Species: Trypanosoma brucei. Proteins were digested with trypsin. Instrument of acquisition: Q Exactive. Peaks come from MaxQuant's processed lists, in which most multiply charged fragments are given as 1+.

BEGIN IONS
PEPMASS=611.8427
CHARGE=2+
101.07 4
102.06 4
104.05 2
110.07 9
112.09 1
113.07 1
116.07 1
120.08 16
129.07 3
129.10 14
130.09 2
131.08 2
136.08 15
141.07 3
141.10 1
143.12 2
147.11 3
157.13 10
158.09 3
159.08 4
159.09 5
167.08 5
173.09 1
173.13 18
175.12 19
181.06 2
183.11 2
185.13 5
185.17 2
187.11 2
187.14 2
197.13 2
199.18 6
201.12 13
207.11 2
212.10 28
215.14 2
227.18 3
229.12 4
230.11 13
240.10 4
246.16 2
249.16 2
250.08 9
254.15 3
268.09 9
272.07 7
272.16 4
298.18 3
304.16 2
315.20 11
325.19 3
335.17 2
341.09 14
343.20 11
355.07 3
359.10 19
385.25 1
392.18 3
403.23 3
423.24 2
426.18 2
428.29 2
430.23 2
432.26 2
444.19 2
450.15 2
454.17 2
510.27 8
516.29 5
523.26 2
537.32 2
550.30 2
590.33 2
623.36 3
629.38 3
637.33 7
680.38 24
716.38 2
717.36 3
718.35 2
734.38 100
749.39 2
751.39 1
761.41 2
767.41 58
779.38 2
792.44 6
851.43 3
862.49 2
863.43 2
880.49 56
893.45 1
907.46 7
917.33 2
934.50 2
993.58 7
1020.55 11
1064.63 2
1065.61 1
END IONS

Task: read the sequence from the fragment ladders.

From precursor m/z 611.8427 and charge 2+, the neutral mass comes to 1221.671 Da.

y ions read from the C-terminal end; the starting point is water plus a proton (19.018):
y1 175.12: +156.10 = R
y3 423.24: +248.12 = possibly F + T (order not shown)
y4 510.27: +87.03 = S
y5 623.36: +113.09 = L/I
y6 680.38: +57.02 = G
y7 767.41: +87.03 = S
y8 880.49: +113.08 = L/I
y9 993.58: +113.09 = L/I
The last y ion falls 229.10 short of MH+, which corresponds to possibly Q + T (order not shown)

Reading the b ions from the N-terminus, with a proton (1.007) as the start:
b2 159.08: +158.07 = possibly A + S, or G + T (order not shown)
b3 230.11: +71.03 = A
b4 343.20: +113.09 = L/I

Sequence with mass gaps: <158.07>ALLSGLS<248.12>R. L = Leu or Ile.

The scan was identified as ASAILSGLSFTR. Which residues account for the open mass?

158.07 Da is AS, whose residues add up to 158.069.
248.12 Da is FT, whose residues add up to 248.116.
Total: 1221.672 Da calculated, 1221.671 Da from the precursor.

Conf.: almost certain, 99%
Peak assignments: y1 at 175.12, y3 at 423.24, y4 at 510.27, y5 at 623.36, y6 at 680.38, y7 at 767.41, y8 at 880.49, y9 at 993.58, b2 at 159.08, b3 at 230.11, b4 at 343.20, y1-NH3 at 158.09, y7-H2O at 749.39, y8-H2O at 862.49, b2-H2O at 141.07, b3-H2O at 212.10, b4-H2O at 325.19, a2 at 131.08, a4 at 315.20, SAI-H2O internal at 254.15, SAI internal at 272.16, SAIL internal at 385.25, Imm-R-NH3 at 112.09, Imm-F at 120.08